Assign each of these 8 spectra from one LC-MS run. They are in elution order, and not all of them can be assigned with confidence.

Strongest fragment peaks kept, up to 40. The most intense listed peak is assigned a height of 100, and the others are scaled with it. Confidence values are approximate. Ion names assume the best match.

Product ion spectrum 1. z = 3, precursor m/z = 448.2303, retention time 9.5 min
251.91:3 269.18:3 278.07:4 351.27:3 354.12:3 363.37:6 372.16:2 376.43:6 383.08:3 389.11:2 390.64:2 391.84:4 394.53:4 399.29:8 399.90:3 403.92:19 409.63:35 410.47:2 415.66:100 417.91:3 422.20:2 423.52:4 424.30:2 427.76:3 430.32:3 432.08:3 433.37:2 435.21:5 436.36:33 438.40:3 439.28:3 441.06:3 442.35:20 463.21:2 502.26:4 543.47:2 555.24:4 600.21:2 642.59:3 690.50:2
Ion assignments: y3 +GS(ph)K(tmt) 600.21 | y4(2+) +T 351.27 | y6(2+) +SS 438.40 | b3 +(tmt)-HTS 555.24 | y3-98 502.26 | y5-98 690.50 | b7-98(2+) 435.21 | p-98(3+) 415.66 | p-18(3+) 442.35
Peptide: (tmt)-HTSSTGS(ph)K(tmt) (confidence 0.50); alternatively (tmt)-HTSST(ph)GSK(tmt) (confidence 0.35); alternatively (tmt)-HTSS(ph)TGSK(tmt) (confidence 0.10)
Same sequence; the site is what is uncertain.
Taxon: Mus musculus

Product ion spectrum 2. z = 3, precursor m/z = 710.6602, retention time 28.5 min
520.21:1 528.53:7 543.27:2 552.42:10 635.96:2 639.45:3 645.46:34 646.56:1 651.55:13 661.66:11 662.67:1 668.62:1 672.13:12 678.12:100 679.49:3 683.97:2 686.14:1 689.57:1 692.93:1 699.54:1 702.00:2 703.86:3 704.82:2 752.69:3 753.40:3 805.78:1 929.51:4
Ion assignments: y7(2+) 552.42 | y10(2+) +PHS(ph) 752.69 | y10-98(2+) 703.86 | p-98(3+) 678.12
Peptide: (tmt)-TQS(ph)PHS(ph)PK(tmt)EESER (confidence 0.75); alternatively (tmt)-T(ph)QSPHS(ph)PK(tmt)EESER (confidence 0.15)
Same sequence; the site is what is uncertain.
Taxon: Mus musculus

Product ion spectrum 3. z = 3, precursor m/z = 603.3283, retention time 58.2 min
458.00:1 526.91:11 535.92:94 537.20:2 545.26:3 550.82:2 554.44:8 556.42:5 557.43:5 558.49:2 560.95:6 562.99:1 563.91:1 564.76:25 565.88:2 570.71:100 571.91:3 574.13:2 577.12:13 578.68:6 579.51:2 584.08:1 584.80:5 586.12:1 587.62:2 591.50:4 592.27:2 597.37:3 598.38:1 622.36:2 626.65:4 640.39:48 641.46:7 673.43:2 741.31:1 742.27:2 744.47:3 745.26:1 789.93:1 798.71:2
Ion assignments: y6 640.39 | b3 +(tmt)-VLD 557.43 | y9-98(2+) 577.12 | b6-98(2+) 535.92 | p-98(3+) 570.71 | b3 iso1 558.49 | y6 iso1 641.46
Peptide: (tmt)-VLDK(tmt)SS(ph)PPPSSR (confidence 0.80); alternatively (tmt)-VLDK(tmt)S(ph)SPPPSSR (confidence 0.10)
Same sequence; the site is what is uncertain.
Taxon: Mus musculus

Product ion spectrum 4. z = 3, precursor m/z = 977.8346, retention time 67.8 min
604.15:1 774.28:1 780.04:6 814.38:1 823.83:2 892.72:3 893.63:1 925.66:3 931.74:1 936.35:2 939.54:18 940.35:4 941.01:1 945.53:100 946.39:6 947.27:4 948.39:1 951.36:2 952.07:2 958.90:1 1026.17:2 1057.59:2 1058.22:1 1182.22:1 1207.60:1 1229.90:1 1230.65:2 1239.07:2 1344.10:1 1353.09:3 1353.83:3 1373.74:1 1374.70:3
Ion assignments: b11(2+) 780.04 | y10-98(2+) 823.83 | p-98(3+) 945.53
Peptide: (tmt)-IETQTQEEVRDS(ph)K(tmt)ENTEK(tmt) (confidence 0.75); alternatively (tmt)-IETQTQEEVRDSK(tmt)ENT(ph)EK(tmt) (confidence 0.05)
Same sequence; the site is what is uncertain.

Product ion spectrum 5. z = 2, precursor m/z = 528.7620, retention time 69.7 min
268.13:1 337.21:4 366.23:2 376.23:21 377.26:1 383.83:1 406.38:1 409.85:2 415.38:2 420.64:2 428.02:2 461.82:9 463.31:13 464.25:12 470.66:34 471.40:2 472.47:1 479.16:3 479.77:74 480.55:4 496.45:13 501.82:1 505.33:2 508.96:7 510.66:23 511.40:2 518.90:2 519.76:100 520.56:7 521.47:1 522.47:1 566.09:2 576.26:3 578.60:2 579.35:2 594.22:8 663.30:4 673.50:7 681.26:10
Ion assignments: y1 +K(tmt) 376.23 | y2 +S 463.31 | y4 +PL 673.50 | y4(2+) 337.21 | b5 594.22 | b6 +S 681.26 | b6-18 663.30 | p-98(2+) 479.77 | p-18(2+) 519.76 | y1 iso1 377.26
Peptide: (ac)-SSS(ph)PLSK(tmt) (confidence 0.90); alternatively (ac)-SS(ph)SPLSK(tmt) (confidence 0.05)
Same sequence; the site is what is uncertain.
PTMs: acetylation on the N-terminus, phosphorylation on S3 and a TMT 6/10/11-plex tag on K7 | Formula: C39[13C]4H75N9[15N]O18P | Taxon: Mus musculus | Stretches of unproven order: S1-S3, P4-L5

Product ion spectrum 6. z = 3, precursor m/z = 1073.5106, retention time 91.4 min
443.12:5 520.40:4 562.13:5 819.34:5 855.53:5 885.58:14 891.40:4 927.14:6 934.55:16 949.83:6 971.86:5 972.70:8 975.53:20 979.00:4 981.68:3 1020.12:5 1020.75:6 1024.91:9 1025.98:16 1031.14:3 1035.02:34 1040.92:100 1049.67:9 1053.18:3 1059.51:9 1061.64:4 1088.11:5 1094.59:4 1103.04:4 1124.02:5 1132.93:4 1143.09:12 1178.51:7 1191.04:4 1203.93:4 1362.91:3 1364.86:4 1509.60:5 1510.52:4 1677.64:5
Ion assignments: y3 +GEK(tmt) 562.13 | y5 +QE 819.34 | y6 +D 934.55 | y7 +D 1049.67 | y8 +E 1178.51 | y11 +SED 1509.60 | b4 885.58 | b6(2+) +PG 520.40 | b12(2+) 855.53 | b17(2+) 1143.09 | b15-98(2+) 971.86 | y11 iso1 1510.52
Peptide: (tmt)-NLAK(tmt)PGVTS(ph)TSDSEDEDDQEGEK(tmt) (confidence 0.30); alternatively (tmt)-NLAK(tmt)PGVTSTS(ph)DSEDEDDQEGEK(tmt) (confidence 0.25); alternatively (tmt)-NLAK(tmt)PGVTST(ph)SDSEDEDDQEGEK(tmt) (confidence 0.15); alternatively (tmt)-NLAK(tmt)PGVT(ph)STSDSEDEDDQEGEK(tmt) (confidence 0.15)
Same sequence; the site is what is uncertain.
Taxon: Mus musculus

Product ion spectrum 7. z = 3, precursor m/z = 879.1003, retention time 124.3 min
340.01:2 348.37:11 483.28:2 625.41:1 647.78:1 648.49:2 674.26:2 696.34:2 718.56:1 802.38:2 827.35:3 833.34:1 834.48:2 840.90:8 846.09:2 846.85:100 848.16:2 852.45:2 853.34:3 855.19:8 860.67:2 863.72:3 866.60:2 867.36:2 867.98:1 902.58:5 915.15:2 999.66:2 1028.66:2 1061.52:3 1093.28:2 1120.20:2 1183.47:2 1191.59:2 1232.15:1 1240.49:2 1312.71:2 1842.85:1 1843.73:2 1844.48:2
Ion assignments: y6(2+) 348.37 | b3-98 483.28 | b15-98 1842.85 | p-98(3+) 846.85 | b15-98 iso1 1843.73
Peptide: (tmt)-ALS(ph)HDSIFFPESGQDPARPVR (confidence 0.80)

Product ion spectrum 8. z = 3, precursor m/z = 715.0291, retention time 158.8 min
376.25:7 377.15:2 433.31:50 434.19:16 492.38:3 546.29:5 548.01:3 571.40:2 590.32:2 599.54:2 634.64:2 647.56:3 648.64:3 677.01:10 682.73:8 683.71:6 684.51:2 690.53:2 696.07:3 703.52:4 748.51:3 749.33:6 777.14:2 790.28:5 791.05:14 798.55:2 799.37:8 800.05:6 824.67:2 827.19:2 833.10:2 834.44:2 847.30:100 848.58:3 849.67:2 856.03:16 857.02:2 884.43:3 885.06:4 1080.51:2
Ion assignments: y1 +K(tmt) 376.25 | y2 +G 433.31 | y3 +L 546.29 | y4 +T 647.56 | b8 1080.51 | b9(2+) +V 590.32 | b13(2+) 799.37 | b14(2+) +L 856.03 | b15(2+) +G 884.43 | b14-18(2+) 847.30 | p-98(3+) 682.73 | y1 iso1 377.15 | y2 iso1 434.19
Peptide: (tmt)-AETVS(ph)PGEVDAMTLGK(tmt) (confidence 0.85); alternatively (tmt)-AET(ph)VSPGEVDAMTLGK(tmt) (confidence 0.05)
Same sequence; the site is what is uncertain.
PTMs: a TMT 6/10/11-plex tag on the N-terminus, phosphorylation on S5 and a TMT 6/10/11-plex tag on K16 | Formula: C83[13C]8H154N19[15N]2O33PS | Taxon: Mus musculus | Stretches of unproven order: A1-E8, D10-M12

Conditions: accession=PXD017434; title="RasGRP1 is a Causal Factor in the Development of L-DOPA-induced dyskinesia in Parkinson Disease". Sample species: Mus musculus. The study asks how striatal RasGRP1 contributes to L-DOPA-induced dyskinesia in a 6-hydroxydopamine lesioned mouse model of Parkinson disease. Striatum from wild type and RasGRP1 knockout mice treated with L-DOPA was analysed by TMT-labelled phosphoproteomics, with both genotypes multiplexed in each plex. Proteins were proteolysed with trypsin. Instrument used: Orbitrap Fusion. Fragmentation used: CID. The fragment scans are low resolution (about ±0.5 m/z).